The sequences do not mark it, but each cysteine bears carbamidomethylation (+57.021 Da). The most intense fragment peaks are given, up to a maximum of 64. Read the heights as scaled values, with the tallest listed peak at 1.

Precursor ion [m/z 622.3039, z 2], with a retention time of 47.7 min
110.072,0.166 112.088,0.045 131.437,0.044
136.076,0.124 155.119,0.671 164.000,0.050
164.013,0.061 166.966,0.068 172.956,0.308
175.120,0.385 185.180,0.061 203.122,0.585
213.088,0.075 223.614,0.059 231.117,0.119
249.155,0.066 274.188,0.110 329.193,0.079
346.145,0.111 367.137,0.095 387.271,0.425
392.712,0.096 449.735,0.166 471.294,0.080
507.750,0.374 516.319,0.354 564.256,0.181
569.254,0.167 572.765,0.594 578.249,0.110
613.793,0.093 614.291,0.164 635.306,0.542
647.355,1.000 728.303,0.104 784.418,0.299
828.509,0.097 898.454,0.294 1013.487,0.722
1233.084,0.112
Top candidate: VMDNHMELVR (confidence 0.99)
Molecular formula: C51H86N16O16S2; Mass error: +6.7 ppm; Share of listed intensity explained: 63%; Protein: Glutathione S-transferase Mu 5 (GSTM5, P46439); Position in protein: 104-113; Measured neutral mass: 1242.593 Da
Marked peaks: 110.072 -> H immonium, 112.088 -> R-NH3 immonium, 175.120 -> y1, 203.122 -> a2, 231.117 -> b2, 274.188 -> y2, 346.145 -> b3, 367.137 -> internal-DNH, 387.271 -> y3, 392.712 -> y6^2, 449.735 -> y7^2, 516.319 -> y4, 564.256 -> y9-NH3^2, 572.765 -> y9^2, 613.793 -> parent-NH3^2, 647.355 -> y5, 784.418 -> y6, 898.454 -> y7, 1013.487 -> y8

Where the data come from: Species: Homo sapiens. Spectra were acquired by HCD fragmentation.